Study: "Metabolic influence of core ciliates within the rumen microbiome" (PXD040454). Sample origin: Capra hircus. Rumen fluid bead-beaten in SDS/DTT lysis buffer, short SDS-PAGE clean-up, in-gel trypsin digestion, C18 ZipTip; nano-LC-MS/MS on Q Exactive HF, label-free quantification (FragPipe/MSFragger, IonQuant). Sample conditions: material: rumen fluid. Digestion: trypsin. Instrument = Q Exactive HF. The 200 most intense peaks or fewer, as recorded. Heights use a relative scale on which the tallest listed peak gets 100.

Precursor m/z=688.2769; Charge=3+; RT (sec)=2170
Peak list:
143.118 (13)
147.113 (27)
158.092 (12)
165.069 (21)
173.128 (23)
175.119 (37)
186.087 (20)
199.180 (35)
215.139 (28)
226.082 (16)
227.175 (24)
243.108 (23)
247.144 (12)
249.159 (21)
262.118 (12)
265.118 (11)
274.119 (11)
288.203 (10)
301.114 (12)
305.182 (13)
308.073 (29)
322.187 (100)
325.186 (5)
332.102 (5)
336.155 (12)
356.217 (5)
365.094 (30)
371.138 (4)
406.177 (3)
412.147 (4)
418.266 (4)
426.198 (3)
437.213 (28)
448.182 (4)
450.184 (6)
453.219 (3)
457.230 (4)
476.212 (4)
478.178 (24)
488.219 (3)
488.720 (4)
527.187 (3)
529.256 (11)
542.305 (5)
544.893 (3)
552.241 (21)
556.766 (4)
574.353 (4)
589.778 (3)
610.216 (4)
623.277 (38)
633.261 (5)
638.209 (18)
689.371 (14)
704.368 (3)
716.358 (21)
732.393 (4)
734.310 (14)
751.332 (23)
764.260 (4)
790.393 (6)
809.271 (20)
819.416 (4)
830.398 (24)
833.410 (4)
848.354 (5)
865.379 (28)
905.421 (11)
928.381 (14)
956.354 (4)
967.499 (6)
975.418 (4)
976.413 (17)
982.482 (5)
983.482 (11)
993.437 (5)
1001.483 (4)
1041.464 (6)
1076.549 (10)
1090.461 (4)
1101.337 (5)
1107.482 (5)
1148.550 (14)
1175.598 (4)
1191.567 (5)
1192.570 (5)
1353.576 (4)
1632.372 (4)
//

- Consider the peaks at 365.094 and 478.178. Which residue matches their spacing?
  The difference is 113.084, which corresponds to leucine or isoleucine (L/I), residue mass 113.084.

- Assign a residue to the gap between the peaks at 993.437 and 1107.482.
  The observed gap, 114.045, agrees with the residue mass of asparagine (N), 114.043.

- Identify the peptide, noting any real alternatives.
  M[Oxidation]C[Carbamidomethyl]GLC[Carbamidomethyl]GNFNQNQADDFR (prob. 0.99)

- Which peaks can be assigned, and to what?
  175.119 -> y1+ | 322.187 -> y2+ | 437.213 -> y3+ | 552.241 -> y4+ | 623.277 -> y5+ | 751.332 -> y6+ | 865.379 -> y7+ | 993.437 -> y8+ | 1107.482 -> y9+ | 308.073 -> b2+ | 365.094 -> b3+ | 478.178 -> b4+ | 638.209 -> b5+ | 809.271 -> b7+ | 158.092 -> y1-NH3+ | 734.310 -> y6-NH3+ | 848.354 -> y7-NH3+ | 975.418 -> y8-H2O+ | 976.413 -> y8-NH3+ | 488.219 -> y8-H2O++ | 1090.461 -> y9-NH3+ | 450.184 -> a4+ | 610.216 -> a5+ | 243.108 -> NQ internal | 262.118 -> NF internal | 274.119 -> LC[Carbamidomethyl] internal | 332.102 -> C[Carbamidomethyl]GN internal | 488.720 -> y8-H2O++ isotope

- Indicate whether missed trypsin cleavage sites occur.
  Count: 0.

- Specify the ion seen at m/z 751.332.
  m/z 751.332 is assigned as y6+, that is, the last 6 residues (QADDFR), charge 1+.

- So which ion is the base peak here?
  The peak at m/z 322.187 is y2+: the last 2 residues (FR), charge 1+.

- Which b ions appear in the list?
  b2, b3, b4, b5 and b7.